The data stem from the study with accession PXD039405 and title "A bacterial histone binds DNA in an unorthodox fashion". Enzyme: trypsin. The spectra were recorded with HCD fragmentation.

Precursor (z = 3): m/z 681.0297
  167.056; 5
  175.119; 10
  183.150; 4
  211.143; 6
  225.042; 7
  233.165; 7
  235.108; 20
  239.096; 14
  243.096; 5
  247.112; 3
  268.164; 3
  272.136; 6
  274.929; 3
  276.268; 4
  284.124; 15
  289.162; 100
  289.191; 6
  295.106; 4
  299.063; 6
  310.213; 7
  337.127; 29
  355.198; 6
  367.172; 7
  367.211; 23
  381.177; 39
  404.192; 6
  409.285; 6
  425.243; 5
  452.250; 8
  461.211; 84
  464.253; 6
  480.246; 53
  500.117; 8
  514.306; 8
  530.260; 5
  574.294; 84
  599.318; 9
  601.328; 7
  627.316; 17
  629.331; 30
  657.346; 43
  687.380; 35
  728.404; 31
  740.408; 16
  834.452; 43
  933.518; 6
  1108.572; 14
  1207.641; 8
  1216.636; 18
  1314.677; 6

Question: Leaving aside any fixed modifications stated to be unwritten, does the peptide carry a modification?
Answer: No modification to report.

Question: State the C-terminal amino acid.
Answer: The residue is arginine (R).

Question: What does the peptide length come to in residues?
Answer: 19 residues.

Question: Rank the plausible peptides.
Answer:
* DFGPLVVPPGEVFLLGDNR - 99%

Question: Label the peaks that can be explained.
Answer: y_1 175.119; internal PL-CO 183.150; internal PL 211.143; a_2 235.108; y_2-NH3 272.136; internal PGE 284.124; y_2 289.162; internal PLV 310.213; internal PPGE 381.177; y_3 404.192; internal PLVV 409.285; y_4 461.211; internal PPGEV 480.246; b_5 530.260; y_5 574.294; internal PPGEVF 627.316; b_6 629.331; y_12++ 657.346; y_6 687.380; b_7 728.404; y_7 834.452; y_8 933.518; b_11 1108.572; b_12 1207.641; y_11 1216.636

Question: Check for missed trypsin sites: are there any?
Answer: Zero missed sites.

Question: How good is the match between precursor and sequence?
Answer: Theory gives m/z 681.0300; the error is then -0.4 ppm.

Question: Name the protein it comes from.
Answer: Signal peptidase I (AZI85_05590, A0A150WIN7, Bdellovibrio bacteriovorus), residues 155 to 173 (not unique: other genes encoding it, 3).